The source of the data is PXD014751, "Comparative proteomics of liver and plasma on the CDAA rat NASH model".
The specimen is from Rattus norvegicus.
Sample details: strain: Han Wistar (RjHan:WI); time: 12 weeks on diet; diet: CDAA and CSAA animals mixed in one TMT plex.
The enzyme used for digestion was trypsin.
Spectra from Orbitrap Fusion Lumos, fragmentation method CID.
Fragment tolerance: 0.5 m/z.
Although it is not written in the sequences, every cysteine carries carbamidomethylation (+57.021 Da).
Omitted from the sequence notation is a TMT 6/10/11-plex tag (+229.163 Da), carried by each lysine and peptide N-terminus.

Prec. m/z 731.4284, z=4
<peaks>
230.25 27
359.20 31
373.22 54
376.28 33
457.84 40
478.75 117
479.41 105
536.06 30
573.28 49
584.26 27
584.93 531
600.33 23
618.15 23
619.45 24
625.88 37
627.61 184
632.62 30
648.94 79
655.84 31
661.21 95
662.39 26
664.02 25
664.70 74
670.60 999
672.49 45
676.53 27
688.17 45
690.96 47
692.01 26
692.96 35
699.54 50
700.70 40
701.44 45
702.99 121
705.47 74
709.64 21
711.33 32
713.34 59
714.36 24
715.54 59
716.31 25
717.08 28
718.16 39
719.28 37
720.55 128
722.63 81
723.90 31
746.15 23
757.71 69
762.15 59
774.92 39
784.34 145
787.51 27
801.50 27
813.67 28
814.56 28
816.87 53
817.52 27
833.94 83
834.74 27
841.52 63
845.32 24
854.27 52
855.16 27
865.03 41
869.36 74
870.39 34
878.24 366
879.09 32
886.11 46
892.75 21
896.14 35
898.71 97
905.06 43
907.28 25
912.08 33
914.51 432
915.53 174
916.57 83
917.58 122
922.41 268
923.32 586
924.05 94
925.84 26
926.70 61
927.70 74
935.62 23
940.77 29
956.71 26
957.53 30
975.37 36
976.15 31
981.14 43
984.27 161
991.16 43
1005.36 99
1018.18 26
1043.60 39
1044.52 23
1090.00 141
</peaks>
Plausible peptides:
1. TGKPNPDQLLKEPPFPLSTR: 99%
Modified residues: only the fixed ones | Theoretical neutral mass: 2921.6947 Da | Precursor mass error: -3.5 ppm | Share of listed intensity explained: 46% | Organism: Rattus norvegicus | Order not shown by the fragments: T1-K3, P4-N5, P6-D7, Q8-K11, P16-R20
Assigned peaks: b12^3 = 670.60, b7^2 = 584.93, y8 = 914.51, y13^2 = 878.24, b11^3 = 627.61, y8 13C = 915.53, y15^2 = 984.27, b15^3 = 784.34, y17^2 = 1090.00, y6 = 720.55, b13^3 = 702.99, b5^2 = 478.75, b12^2 = 1005.36, y5 = 573.28, y9 = 1043.60, y7 = 817.52, b5 = 956.71, y9 13C = 1044.52